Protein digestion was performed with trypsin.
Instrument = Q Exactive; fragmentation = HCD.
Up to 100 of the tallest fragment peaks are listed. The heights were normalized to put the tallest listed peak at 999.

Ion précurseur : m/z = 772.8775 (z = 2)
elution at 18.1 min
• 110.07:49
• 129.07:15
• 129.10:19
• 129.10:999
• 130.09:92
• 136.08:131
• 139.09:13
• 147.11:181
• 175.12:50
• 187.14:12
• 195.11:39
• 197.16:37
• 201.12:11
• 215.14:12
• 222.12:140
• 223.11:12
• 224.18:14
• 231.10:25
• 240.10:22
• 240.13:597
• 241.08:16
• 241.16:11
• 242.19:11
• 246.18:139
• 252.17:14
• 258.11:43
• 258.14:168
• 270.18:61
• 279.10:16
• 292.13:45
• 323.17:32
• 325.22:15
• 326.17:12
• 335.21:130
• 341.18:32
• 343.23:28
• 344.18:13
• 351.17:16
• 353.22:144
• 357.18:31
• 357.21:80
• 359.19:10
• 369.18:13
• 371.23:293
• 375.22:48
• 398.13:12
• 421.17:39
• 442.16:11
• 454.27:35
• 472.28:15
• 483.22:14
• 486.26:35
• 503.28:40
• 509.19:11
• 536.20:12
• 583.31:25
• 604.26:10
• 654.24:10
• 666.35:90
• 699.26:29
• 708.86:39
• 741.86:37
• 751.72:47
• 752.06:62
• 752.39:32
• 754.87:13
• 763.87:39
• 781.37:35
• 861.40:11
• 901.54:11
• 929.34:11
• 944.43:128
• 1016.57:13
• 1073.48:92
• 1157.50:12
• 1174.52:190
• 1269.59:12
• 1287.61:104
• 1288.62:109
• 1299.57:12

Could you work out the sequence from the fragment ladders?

Neutral precursor mass: 1543.740 Da, from m/z 772.8775 at charge 2+.

y ladder, starting at 19.018 for water plus a proton, read from the C-terminus:
y1 147.11: +128.09 = K
y2 246.18: +99.07 = V
y3 375.22: +129.04 = E
y4 503.28: +128.06 = Q
y5 666.35: +163.07 = Y
y6 781.37: +115.02 = D
y7 944.43: +163.06 = Y
y8 1073.48: +129.05 = E
y9 1174.52: +101.04 = T
y10 1287.61: +113.09 = L/I
From the final y ion to the whole peptide (MH+): 257.14 = possibly E + K, or R + T (order not shown)

Beginning at a proton (1.007), read the b ions from the N-terminus:
b2 258.14: +257.13 = possibly A + W, or E + K, or R + T (order not shown)
b3 371.23: +113.09 = L/I
b4 472.28: +101.05 = T
b? 1299.57: +827.29 = a gap of unknown composition
Step from the final b ion to the whole peptide (MH+ - H2O): 227.17 = possibly K + V (order not shown)

Result: (257.13 Da)LTEYDYQEVK, incomplete where a mass is shown. Each L may be isoleucine.

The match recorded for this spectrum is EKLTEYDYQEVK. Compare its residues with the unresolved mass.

EK accounts for the 257.13 gap (calc. 257.138).
Calculated mass 1543.741 Da; observed 1543.740 Da.

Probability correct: 99%
Fragment matches:
y1-H2O 129.10
y1-NH3 130.09
imm Y 136.08
y1 147.11
internal-LT-CO 187.14
internal-LT 215.14
internal-TE 231.10
internal-QE-H2O 240.10
b2-H2O 240.13
internal-KL 242.19
y2 246.18
internal-QE 258.11
b2 258.14
internal-YD 279.10
internal-YQ 292.13
internal-LTE-H2O 326.17
a3 343.23
internal-LTE 344.18
b3-H2O 353.22
internal-QEV 357.18
y3-H2O 357.21
b3 371.23
y3 375.22
internal-YQE 421.17
internal-YDY 442.16
b4-H2O 454.27
b4 472.28
y4-NH3 486.26
y4 503.28
internal-TEYD 509.19
internal-DYQE 536.20
b5-H2O 583.31
y5 666.35
precursor-H2O 2+ 763.87
y6 781.37
b7-H2O 861.40
y7 944.43
y8 1073.48
y9-NH3 1157.50
y9 1174.52
y10 1287.61
y10 isotope 1288.62
b10 1299.57